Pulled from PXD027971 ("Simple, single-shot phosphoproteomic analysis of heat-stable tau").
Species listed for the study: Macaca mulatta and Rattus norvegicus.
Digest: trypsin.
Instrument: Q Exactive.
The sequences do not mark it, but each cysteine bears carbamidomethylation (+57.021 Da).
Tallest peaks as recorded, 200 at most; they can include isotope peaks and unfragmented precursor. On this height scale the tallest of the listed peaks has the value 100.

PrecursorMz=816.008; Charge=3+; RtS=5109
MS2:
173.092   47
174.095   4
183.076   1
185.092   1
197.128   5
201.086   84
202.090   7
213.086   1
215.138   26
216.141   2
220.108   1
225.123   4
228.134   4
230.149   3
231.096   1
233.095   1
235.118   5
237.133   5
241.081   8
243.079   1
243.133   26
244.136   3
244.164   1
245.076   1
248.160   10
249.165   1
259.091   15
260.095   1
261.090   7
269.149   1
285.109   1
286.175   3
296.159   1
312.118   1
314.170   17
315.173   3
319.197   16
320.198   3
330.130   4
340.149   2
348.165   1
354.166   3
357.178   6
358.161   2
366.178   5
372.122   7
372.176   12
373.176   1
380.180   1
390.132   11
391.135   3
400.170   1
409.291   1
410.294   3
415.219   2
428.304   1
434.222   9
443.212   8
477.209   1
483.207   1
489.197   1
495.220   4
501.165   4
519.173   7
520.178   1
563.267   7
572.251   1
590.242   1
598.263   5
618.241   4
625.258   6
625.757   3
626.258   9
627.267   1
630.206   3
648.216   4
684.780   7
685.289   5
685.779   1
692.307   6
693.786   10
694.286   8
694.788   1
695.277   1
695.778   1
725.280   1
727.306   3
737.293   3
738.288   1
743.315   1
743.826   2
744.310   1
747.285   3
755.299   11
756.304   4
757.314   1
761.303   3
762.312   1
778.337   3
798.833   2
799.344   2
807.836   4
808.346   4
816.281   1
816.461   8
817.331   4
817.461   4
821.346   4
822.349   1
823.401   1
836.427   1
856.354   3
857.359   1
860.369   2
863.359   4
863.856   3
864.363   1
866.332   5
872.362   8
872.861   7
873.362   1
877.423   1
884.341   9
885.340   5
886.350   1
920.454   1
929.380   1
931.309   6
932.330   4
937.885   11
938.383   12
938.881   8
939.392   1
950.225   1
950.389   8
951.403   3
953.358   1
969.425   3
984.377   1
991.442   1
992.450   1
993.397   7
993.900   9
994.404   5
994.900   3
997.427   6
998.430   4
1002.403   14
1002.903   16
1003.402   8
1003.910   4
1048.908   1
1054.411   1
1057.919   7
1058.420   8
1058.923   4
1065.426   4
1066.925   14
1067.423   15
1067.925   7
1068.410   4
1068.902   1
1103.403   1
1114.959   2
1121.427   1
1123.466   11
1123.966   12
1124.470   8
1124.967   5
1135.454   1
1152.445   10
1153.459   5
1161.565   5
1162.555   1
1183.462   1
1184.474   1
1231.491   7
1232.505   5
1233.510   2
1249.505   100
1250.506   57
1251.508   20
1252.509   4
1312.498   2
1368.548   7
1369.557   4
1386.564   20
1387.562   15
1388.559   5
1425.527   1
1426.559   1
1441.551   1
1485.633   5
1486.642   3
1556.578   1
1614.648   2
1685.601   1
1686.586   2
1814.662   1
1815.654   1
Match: AELEEMEEVHPSDEEEEDATK
Probability: 99%
Other contenders: nothing close
Mods: none
Molecular formula: C99H152N24O46S
Matched intensity: 80%
Precursor neutral mass: 2445.002 Da
Peak labels:
1249.505 → y11
201.086 → b2
1250.506 → y11 13C
173.092 → a2
215.138 → EL-CO internal
243.133 → EL internal
1251.508 → y11 13C2
1386.564 → y12
314.170 → b3
319.197 → y3
1002.903 → y17^2 13C
1387.562 → y12 13C
1067.423 → y18^2 13C
259.091 → EE internal
1002.403 → y17^2
1066.925 → y18^2
1123.966 → y19^2 13C
938.383 → y16^2 13C
372.176 → ELE internal
390.132 → EEM internal
1123.466 → y19^2
937.885 → y16^2
248.160 → y2
693.786 → y12^2
1152.445 → y10
434.222 → y4
993.900 → y17-H2O^2 13C
938.881 → y16^2 13C2
694.286 → y12^2 13C
1003.402 → y17^2 13C2
1124.470 → y19^2 13C2
872.362 → y15^2
1058.420 → y18-H2O^2 13C
241.081 → EE-H2O internal
443.212 → b4
950.389 → y8
1231.491 → y11-H2O
1057.919 → y18-H2O^2
261.090 → EM internal
872.861 → y15^2 13C
1368.548 → y12-H2O
519.173 → EEME internal
202.090 → b2 13C
1067.925 → y18^2 13C2
563.267 → y5
372.122 → EEM-H2O internal
993.397 → y17-H2O^2
684.780 → y12-H2O^2
692.307 → y6
625.258 → y11^2
235.118 → HP internal
1388.559 → y12 13C2
366.178 → EVH internal
994.404 → y17-H2O^2 13C2
1124.967 → y19^2 13C3
237.133 → VH internal
1232.505 → y11-H2O 13C
1485.633 → y13
1003.910 → y17^2 13C3
863.359 → y15-H2O^2
807.836 → y14^2
225.123 → EL-H2O internal
1252.509 → y11 13C3
1369.557 → y12-H2O 13C
174.095 → a2 13C
495.220 → EEVH internal
1065.426 → y9
821.346 → y7
1058.923 → y18-H2O^2 13C2
315.173 → b3 13C
863.856 → y15-H2O^2 13C
354.166 → ELE-H2O internal
244.136 → EL internal 13C
230.149 → y2-H2O
286.175 → a3
1486.642 → y13 13C
625.757 → y11^2 13C
320.198 → y3 13C
391.135 → EEM internal 13C
994.900 → y17-H2O^2 13C3
1233.510 → y11-H2O 13C2
340.149 → EEV-H2O internal
216.141 → EL-CO internal 13C
798.833 → y14-H2O^2
415.219 → a4
358.161 → EEV internal
1114.959 → y19-NH3^2
231.096 → EE-CO internal
260.095 → EE internal 13C
572.251 → b5
743.315 → y13^2
929.380 → y16-NH3^2
348.165 → EVH-H2O internal
939.392 → y16^2 13C3
233.095 → EM-CO internal
873.362 → y15^2 13C2
373.176 → ELE internal 13C
520.178 → EEME internal 13C
694.788 → y12^2 13C2
296.159 → b3-H2O
245.076 → DE internal
183.076 → b2-H2O
489.197 → MEEV internal
249.165 → y2 13C
864.363 → y15-H2O^2 13C2
243.079 → EM-H2O internal
185.092 → PS internal
822.349 → y7 13C